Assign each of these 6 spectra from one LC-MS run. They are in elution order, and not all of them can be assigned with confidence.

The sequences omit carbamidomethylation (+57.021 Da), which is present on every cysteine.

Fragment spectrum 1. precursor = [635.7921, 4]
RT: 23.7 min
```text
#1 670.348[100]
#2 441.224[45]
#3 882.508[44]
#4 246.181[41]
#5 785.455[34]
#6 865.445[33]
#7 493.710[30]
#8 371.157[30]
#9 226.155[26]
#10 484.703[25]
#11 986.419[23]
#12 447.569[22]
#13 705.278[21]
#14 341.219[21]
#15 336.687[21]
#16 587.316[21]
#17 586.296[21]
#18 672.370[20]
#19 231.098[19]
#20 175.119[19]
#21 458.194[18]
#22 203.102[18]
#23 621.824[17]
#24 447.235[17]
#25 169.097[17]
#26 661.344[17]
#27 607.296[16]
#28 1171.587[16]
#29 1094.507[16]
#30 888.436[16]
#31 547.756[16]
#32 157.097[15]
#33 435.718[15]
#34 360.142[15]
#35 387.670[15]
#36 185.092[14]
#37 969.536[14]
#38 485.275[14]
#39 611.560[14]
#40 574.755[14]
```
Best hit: RSS(ph)QPS(ph)PTTVPASDSPPAKQDVK
Est. probability: 0.45
Other contenders: RS(ph)SQPS(ph)PTTVPASDSPPAKQDVK [0.35]
Interpreted peaks (best match):
* 157.097 = internal SP-CO
* 169.097 = internal PA
* 185.092 = internal SP
* 203.102 = internal TT
* 246.181 = y2
* 371.157 = internal PASD
* 441.224 = b4-H3PO4
* 447.235 = y13 3+
* 447.569 = y13 3+ M+1
* 485.275 = y9 2+
* 586.296 = y11 2+
* 621.824 = y12 2+
* 661.344 = y13-H2O 2+
* 670.348 = y13 2+
* 705.278 = b6-H3PO4
* 785.455 = y7
* 882.508 = y8
* 969.536 = y9
* 1171.587 = y11

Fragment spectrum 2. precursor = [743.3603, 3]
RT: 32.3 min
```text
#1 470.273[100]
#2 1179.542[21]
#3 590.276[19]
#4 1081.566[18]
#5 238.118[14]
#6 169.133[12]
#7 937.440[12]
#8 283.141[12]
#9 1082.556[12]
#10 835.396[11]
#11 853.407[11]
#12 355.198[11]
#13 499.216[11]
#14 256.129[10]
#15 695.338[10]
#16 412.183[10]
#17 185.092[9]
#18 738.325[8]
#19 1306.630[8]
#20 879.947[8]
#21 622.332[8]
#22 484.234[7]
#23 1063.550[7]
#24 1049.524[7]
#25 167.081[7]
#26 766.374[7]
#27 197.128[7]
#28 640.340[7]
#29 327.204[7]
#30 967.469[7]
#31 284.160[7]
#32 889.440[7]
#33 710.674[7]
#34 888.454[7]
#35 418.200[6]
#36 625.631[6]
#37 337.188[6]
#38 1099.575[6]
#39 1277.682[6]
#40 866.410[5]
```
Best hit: VPSAPGQESPVPDTKST(ph)PPTR
Est. probability: 0.55
Other contenders: VPSAPGQESPVPDTKS(ph)TPPTR [0.40]
Interpreted peaks (best match):
* 167.081 = internal PS-H2O
* 169.133 = a2
* 185.092 = internal PS
* 197.128 = b2
* 238.118 = internal PSA-H2O
* 256.129 = internal PSA
* 283.141 = internal PGQ
* 284.160 = b3
* 327.204 = a4
* 337.188 = b4-H2O
* 355.198 = b4
* 412.183 = internal PGQE
* 470.273 = y4
* 484.234 = y8 2+
* 499.216 = internal PGQES
* 590.276 = y10 2+
* 640.340 = y6-H3PO4
* 738.325 = y6
* 766.374 = b8
* 835.396 = b9-H2O
* 853.407 = b9
* 866.410 = y7
* 888.454 = y17-H3PO4 2+
* 937.440 = y17 2+
* 967.469 = y8
* 1049.524 = b11
* 1081.566 = y10-H3PO4
* 1179.542 = y10
* 1277.682 = y12-H3PO4

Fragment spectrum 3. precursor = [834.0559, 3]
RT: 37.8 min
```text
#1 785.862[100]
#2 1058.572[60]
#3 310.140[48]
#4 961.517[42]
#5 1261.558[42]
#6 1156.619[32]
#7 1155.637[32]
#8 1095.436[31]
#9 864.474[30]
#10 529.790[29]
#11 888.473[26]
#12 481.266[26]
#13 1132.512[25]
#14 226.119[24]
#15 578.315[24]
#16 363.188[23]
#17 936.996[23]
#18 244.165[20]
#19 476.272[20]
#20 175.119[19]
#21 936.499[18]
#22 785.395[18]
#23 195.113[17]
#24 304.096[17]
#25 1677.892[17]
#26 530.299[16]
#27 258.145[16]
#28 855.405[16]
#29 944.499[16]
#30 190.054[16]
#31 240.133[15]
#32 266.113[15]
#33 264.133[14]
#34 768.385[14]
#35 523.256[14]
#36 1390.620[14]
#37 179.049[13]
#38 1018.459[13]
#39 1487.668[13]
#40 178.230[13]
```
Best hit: (ac)-M(ox)NSGT(ph)PPPSPSGPPPPPAPQPQAR
Est. probability: 0.55
Other contenders: (ac)-M(ox)NS(ph)GTPPPSPSGPPPPPAPQPQAR [0.20]; (ac)-M(ox)NSGTPPPS(ph)PSGPPPPPAPQPQAR [0.10]
Interpreted peaks (best match):
* 175.119 = y1
* 190.054 = b1
* 304.096 = b2
* 481.266 = y9 2+
* 529.790 = y10 2+
* 578.315 = y11 2+
* 864.474 = y8
* 936.499 = y19 2+
* 936.996 = y19 2+ M+1
* 944.499 = y9-NH3
* 961.517 = y9
* 1058.572 = y10
* 1155.637 = y11
* 1677.892 = y17

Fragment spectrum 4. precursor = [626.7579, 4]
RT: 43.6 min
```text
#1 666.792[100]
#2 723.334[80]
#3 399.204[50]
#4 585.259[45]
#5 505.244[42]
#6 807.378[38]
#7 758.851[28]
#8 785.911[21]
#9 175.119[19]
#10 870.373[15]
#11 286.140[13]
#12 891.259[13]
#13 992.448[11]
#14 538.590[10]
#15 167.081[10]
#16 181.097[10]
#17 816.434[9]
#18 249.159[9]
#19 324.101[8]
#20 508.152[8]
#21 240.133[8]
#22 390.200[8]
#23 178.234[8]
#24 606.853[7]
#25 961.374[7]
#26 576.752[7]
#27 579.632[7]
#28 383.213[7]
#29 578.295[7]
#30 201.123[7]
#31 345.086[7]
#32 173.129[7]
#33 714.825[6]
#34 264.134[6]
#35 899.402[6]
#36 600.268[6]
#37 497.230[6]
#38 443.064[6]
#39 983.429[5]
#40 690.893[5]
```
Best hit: GDIYCS(ph)DPALYCPDEREHAR
Est. probability: 0.75
Other contenders: GDIY(ph)CSDPALYCPDEREHAR [0.20]
Interpreted peaks (best match):
* 175.119 = y1
* 286.140 = b3
* 324.101 = internal YC
* 383.213 = y3
* 390.200 = y6-H2O 2+
* 399.204 = y6 2+
* 443.064 = internal CS(ph)D
* 505.244 = y8 2+
* 538.590 = y13 3+
* 576.752 = y9-NH3 2+
* 585.259 = y9 2+
* 666.792 = y10 2+
* 714.825 = y11-NH3 2+
* 723.334 = y11 2+
* 758.851 = y12 2+
* 807.378 = y13 2+
* 891.259 = b7
* 899.402 = y15-H3PO4 2+
* 961.374 = b9-H3PO4
* 992.448 = y8-NH3

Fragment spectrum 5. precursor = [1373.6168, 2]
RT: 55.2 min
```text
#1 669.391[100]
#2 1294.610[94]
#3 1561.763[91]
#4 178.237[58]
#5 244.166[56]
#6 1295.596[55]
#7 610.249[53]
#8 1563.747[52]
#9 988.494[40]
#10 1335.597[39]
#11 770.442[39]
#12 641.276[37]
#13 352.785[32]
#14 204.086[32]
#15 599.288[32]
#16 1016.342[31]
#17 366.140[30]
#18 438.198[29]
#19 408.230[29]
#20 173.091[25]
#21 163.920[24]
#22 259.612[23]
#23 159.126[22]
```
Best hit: TASISSS(ph)PSEGTPAVGSYGCTPQSLPK
Est. probability: 0.20
Other contenders: TASISSSPSEGT(ph)PAVGSYGCTPQSLPK [0.10]; TASIS(ph)SSPSEGTPAVGSYGCTPQSLPK [0.10]; TAS(ph)ISSSPSEGTPAVGSYGCTPQSLPK [0.05]
Interpreted peaks (best match):
* 173.091 = b2
* 244.166 = y2
* 669.391 = y6
* 770.442 = y7
* 1294.610 = y12
* 1561.763 = y15

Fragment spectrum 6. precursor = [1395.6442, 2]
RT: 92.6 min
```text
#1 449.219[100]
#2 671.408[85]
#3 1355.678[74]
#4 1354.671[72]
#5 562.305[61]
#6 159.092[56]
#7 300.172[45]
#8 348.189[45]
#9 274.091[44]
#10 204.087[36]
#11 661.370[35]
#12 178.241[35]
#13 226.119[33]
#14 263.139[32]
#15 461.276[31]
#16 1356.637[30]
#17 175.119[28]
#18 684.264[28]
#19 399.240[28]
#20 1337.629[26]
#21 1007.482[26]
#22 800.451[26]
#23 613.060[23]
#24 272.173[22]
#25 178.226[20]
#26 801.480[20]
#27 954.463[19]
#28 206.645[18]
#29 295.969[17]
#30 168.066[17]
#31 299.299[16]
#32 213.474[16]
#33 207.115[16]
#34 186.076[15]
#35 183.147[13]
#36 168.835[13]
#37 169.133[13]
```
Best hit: YVWLVYEQEQPLS(ph)CDEPILSNK
Est. probability: 0.90
Other contenders: none
Precursor mass error: +2.8 ppm
Order not fixed by the main ion series: Y1-V2, Y6-D15, P17-I18, S20-K22
Interpreted peaks:
* 159.092 = W immonium
* 226.119 = internal QP
* 263.139 = b2
* 300.172 = internal WL
* 348.189 = y3
* 399.240 = internal VWL
* 449.219 = b3
* 461.276 = y4
* 562.305 = b4
* 661.370 = b5
* 671.408 = y6
* 800.451 = y7
* 1354.671 = y12-H3PO4
* 1355.678 = y12-H3PO4 M+1

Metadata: Material from Mus musculus was analysed. The sample: strain: C57; material: sensorimotor cortex homogenate; treatment: monomeric alpha-synuclein (control); time: 3 months post-injection; extract: phosphopeptide enrichment (PolyMAC). Enzyme used for proteolysis: trypsin. Instrument = Orbitrap Fusion Lumos; fragmentation = HCD.